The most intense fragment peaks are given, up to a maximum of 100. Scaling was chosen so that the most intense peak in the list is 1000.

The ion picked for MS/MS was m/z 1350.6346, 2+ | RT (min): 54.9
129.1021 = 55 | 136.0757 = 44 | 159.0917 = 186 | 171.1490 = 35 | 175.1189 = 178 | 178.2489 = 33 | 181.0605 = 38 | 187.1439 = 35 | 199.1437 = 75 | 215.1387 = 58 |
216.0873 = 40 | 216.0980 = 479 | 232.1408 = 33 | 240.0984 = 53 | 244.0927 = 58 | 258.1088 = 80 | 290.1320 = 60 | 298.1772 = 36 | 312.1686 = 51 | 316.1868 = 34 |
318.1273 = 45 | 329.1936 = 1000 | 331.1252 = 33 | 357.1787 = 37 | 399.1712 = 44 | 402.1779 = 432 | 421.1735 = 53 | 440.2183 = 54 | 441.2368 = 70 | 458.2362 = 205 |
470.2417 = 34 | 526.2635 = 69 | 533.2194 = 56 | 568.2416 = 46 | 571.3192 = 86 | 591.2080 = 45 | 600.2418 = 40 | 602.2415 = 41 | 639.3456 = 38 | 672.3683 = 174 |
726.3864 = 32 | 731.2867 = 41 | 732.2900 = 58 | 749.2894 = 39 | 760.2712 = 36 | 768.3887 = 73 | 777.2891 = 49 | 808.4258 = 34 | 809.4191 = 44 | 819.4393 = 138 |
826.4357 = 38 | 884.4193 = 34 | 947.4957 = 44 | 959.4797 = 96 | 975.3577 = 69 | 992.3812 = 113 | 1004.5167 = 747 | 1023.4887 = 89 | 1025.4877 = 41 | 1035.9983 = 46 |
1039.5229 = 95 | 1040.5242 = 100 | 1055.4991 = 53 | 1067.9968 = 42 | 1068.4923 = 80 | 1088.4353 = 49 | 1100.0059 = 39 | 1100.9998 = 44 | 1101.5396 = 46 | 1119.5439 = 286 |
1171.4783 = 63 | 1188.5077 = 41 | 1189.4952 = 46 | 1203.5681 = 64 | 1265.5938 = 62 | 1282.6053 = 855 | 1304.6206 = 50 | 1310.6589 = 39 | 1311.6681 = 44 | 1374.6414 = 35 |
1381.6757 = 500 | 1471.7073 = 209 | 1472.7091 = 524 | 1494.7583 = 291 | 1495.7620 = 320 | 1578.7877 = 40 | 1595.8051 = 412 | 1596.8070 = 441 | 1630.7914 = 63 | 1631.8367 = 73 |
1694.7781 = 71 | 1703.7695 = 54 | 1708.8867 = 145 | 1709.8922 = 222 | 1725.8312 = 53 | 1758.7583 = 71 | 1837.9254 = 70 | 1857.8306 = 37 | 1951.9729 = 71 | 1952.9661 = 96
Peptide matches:
  SQWMSENELTLVYDGQFTLEPGR - 0.99
Mods: none | Calculated monoisotopic mass: 2699.2537 Da | Bond coverage: 20 of 22 | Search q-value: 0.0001 | Precursor neutral mass: 2699.255 Da | Stretches of unproven order: S1-Q2, S5-E6
Fragment annotation:
mz,ion
175.1189,y1
232.1408,y2
329.1936,y3
458.2362,y4
571.3192,y5
672.3683,y6
819.4393,y7
947.4957,y8
1004.5167,y9
1119.5439,y10
1282.6053,y11
1381.6757,y12
1494.7583,y13
1595.8051,y14
1708.8867,y15
1837.9254,y16
1951.9729,y17
216.0980,b2
402.1779,b3
533.2194,b4
749.2894,b6
992.3812,b8
312.1686,y3-17
1101.5396,y10-18
1578.7877,y14-17
602.2415,b5-18
731.2867,b6-18
975.3577,b8-17
1088.4353,b9-17
1188.5077,b10-18
187.1439,LT-28 internal
215.1387,LT internal
244.0927,EN internal
290.1320,WM-28 internal
318.1273,WM internal
331.1252,SEN internal
357.1787,NEL internal
441.2368,TLEP internal
136.0757,Imm-Y
159.0917,Imm-W
1495.7620,y13 M+1
1596.8070,y14 M+1
1709.8922,y15 M+1
1952.9661,y17 M+1

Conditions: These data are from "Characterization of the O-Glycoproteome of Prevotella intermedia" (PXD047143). The sample material stems from Prevotella intermedia ATCC 25611 = DSM 20706. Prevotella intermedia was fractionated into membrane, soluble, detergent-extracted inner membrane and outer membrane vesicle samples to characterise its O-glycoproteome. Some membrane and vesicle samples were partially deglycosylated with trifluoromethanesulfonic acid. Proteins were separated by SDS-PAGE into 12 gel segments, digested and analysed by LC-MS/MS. The sample: strain: ATCC 25611. Protein digestion was performed with trypsin. The measurements were made on Orbitrap Fusion Lumos.